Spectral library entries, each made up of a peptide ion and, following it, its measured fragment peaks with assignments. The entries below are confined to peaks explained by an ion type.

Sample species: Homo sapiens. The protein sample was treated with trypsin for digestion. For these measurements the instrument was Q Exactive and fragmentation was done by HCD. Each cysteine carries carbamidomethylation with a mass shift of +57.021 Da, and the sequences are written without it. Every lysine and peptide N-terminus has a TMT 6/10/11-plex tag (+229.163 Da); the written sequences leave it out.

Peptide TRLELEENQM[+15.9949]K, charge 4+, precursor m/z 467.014
	230.170,100 <cleaved tag>
	244.163,5 <b2++>
	331.218,4 <b1+>
	365.226,27 <b4++>
	376.276,41 <y1+>
	421.768,17 <b5++>
	459.313,10 <y2-CH4SO+>
	470.293,10 <b2-NH3+>
	486.290,32 <b6++>
	523.316,7 <y2+>
	550.812,28 <b7++>
	599.320,6 <b8-NH3++>
	607.832,21 <b8++>
	712.419,9 <b4-NH3+>
Match confidence: 0.90

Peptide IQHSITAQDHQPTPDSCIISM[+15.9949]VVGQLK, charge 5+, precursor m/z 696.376
	213.087,8 <internal PD>
	225.098,6 <internal HS>
	230.170,27 <cleaved tag>
	253.093,6 <internal DH>
	266.125,8 <internal QH>
	300.119,13 <internal PDS>
	304.690,35 <b3++>
	315.260,7 <a1+>
	339.200,42 <b4-H2O++>
	343.254,17 <b1+>
	348.206,62 <b4++>
	376.276,31 <y1+>
	395.742,16 <b5-H2O++>
	404.747,7 <b5++>
	446.266,22 <b6-H2O++>
	455.271,12 <b6++>
	460.150,12 <internal PDSC>
	471.313,72 <b2+>
	481.784,7 <b7-H2O++>
	489.360,22 <y2+>
	496.930,11 <b11+++>
	573.234,11 <internal PDSCI>
	580.379,6 <a3+>
	603.327,9 <b9-H2O++>
	608.372,17 <b3+>
	612.332,23 <b9++>
	617.420,7 <y3+>
	674.440,100 <y4+>
	680.861,13 <b10++>
	744.891,15 <b11++>
	773.509,16 <y5+>
	808.491,9 <b5+>
	872.575,14 <y6+>
	1042.647,14 <y8-CH4SO+>
	1155.731,9 <y9-CH4SO+>
	1223.657,15 <b9+>
Match confidence: 0.90